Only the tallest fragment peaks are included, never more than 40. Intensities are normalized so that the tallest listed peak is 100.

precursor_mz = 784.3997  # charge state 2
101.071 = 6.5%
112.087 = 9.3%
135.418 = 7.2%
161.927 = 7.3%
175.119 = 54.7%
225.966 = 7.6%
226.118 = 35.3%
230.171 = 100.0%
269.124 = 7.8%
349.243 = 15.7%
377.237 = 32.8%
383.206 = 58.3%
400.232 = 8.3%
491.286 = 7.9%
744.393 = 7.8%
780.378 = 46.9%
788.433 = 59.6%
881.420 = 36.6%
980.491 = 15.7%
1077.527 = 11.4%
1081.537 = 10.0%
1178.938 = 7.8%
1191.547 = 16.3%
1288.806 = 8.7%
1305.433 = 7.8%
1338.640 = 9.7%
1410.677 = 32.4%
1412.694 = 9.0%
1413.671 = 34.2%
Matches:
1. [TMT6plex]-FNSSDTVTSPQR, 99%
Chemical formula: C63[13C]4H107N18[15N]O24
Theoretical neutral mass: 1566.7841 Da
Precursor error: +0.5 ppm
Matched intensity: 78%
Bond coverage: 8 of 11
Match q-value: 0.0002
Source protein: Proto-oncogene tyrosine-protein kinase Src (SRC, P12931)
Precursor neutral mass: 1566.785 Da
Specificity: one end was not made by the enzyme
Order not shown by the fragments: S3-D5, P10-Q11
Annotated peaks: 175.12 y(1), 400.23 y(3), 788.43 y(7), 1077.53 y(10), 1191.55 y(11), 377.24 b(1), 491.29 b(2), 780.38 b(5), 881.42 b(6), 980.49 b(7), 1081.54 b(8), 383.21 y(3)-NH3, 349.24 a(1), 226.12 PQ internal, 101.07 Q immonium, 112.09 R-NH3 immonium, 230.17 tag ion

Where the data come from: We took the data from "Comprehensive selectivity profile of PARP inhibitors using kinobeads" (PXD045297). This one is from Homo sapiens. Recorded for this sample: material: lysate mix of HEK293, K-562, HepG2 cells and placenta; method: kinobeads pull-down, TMT labelled. The peptides come from proteins digested with trypsin.